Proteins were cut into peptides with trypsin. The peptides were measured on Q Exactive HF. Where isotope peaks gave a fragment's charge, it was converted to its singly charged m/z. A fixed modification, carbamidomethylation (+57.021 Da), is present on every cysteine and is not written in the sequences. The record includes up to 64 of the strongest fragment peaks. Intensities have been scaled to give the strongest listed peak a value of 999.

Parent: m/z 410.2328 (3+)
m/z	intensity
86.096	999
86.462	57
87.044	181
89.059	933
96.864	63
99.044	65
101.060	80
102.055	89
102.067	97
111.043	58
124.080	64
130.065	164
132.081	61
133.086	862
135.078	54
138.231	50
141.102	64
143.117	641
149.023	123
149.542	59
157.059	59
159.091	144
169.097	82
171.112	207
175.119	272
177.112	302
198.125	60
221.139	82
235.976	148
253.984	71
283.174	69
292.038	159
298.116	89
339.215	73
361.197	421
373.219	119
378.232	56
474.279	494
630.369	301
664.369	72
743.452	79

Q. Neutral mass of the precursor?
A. The m/z less the proton mass (1.00728), all multiplied by 3, is 1227.677 Da.

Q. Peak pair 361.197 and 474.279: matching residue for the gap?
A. The step is 113.082; leucine or isoleucine (L/I) has residue mass 113.084 and matches it.

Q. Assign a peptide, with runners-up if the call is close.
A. GLEWLGVIWR
Probability: 99%

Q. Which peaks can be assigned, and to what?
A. 86.096 is immonium L/I, 143.117 is a(2), 474.279 is y(3), 361.197 is y(2), 630.369 is y(5), 175.119 is y(1), 171.112 is b(2), 159.091 is immonium W, 102.055 is immonium E, 743.452 is y(6)

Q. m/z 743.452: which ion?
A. mz=743.452; ion=y(6); description=the last 6 residues (LGVIWR), charge 1+

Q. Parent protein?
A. Immunoglobulin heavy variable 2-5 (Ighv2-5, A0A0A6YY69), residues 63 to 72 (not unique: other genes encoding it, 7).

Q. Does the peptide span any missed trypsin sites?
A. None were missed.

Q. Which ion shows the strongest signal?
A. m/z 86.096 corresponds to immonium L/I, i.e. the immonium ion of leucine or isoleucine.